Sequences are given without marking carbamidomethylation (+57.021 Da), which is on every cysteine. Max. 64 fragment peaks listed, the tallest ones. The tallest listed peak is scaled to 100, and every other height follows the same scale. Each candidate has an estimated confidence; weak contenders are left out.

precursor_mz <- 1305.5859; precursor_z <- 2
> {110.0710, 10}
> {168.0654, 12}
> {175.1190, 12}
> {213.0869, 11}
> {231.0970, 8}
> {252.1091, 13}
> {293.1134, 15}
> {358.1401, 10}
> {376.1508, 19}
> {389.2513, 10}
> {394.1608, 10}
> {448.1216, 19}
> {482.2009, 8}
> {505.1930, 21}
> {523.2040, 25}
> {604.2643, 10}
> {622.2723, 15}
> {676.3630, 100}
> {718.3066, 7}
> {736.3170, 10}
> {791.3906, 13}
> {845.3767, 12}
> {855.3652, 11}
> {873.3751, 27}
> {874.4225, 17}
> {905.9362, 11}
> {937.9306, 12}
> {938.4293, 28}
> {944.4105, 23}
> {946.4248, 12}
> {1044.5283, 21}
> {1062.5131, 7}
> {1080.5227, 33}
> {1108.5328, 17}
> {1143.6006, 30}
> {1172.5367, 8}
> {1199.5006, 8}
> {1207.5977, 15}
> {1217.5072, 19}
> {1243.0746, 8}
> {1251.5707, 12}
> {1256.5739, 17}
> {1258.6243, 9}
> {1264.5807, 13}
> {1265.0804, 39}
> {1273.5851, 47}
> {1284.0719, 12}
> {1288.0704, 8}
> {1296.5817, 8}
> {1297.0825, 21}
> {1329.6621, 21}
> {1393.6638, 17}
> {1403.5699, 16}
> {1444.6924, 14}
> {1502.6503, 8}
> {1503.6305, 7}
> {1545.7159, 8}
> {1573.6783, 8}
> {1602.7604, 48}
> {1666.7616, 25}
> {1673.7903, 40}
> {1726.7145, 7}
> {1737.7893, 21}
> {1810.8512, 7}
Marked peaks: no assignments
Putative IDs: none found
Observed mass: 2609.157 Da

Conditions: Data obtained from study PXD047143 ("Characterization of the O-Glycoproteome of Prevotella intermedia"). Sample source (organism): Prevotella intermedia ATCC 25611 = DSM 20706. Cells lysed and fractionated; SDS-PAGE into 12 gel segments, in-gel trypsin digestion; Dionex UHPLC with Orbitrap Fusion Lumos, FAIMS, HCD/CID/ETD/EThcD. The sample: strain: ATCC 25611. The proteins underwent trypsin digestion. The experiment used Orbitrap Fusion Lumos as its mass spectrometer.